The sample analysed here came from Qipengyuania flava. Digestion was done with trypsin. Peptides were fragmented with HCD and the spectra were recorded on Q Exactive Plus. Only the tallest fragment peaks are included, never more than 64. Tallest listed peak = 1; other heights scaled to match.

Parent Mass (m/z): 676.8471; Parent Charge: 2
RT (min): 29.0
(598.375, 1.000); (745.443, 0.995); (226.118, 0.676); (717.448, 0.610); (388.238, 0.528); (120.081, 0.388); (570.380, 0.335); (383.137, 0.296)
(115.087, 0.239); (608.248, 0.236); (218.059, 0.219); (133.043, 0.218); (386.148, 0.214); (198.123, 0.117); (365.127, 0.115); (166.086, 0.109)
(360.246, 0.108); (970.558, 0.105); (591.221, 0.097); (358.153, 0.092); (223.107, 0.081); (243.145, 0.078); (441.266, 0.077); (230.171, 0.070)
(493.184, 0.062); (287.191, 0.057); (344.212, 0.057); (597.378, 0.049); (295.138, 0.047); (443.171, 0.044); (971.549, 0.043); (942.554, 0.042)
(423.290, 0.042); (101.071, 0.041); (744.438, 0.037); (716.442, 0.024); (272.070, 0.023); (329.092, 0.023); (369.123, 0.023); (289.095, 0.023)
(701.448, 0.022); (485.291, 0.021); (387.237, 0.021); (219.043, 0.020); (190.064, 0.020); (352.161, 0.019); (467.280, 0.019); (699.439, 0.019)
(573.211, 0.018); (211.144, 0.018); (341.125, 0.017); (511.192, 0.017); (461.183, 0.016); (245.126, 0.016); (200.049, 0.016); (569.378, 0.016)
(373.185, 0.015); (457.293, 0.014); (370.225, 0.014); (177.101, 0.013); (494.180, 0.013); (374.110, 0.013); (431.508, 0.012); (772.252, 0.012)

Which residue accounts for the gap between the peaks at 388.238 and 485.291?
Difference 97.053, in line with proline (P) (residue mass 97.053).

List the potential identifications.
1) (tmt)-GTPLFPQC(cam)GF (confidence 0.99)

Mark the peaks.
- imm(Q), 101.071
- imm(F), 120.081
- imm(C(cam)), 133.043
- y(1), 166.086
- internal C(cam)G-CO, 190.064
- internal PQ-CO, 198.123
- internal PL, 211.144
- internal C(cam)G, 218.059
- y(2), 223.107
- internal PQ, 226.118
- cleaved tag, 230.171
- internal FP, 245.126
- b(1), 287.191
- internal QC(cam), 289.095
- a(2), 360.246
- y(3)-H2O, 365.127
- b(2)-H2O, 370.225
- internal FPQ, 373.185
- y(3), 383.137
- internal PQC(cam), 386.148
- b(2), 388.238
- internal PQC(cam)G, 443.171
- a(3), 457.293
- b(3)-H2O, 467.280
- b(3), 485.291
- y(4)-H2O, 493.184
- y(4), 511.192
- a(4), 570.380
- y(5)-NH3, 591.221
- b(4), 598.375
- y(5), 608.248
- a(5), 717.448
- b(5), 745.443
- a(7), 942.554
- b(7), 970.558

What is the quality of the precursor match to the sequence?
The expected m/z is 676.8472, making the error -0.1 ppm.

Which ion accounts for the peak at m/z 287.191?
m/z: 287.191 | Ion: b(1) | Description: the first residue (G), charge 1+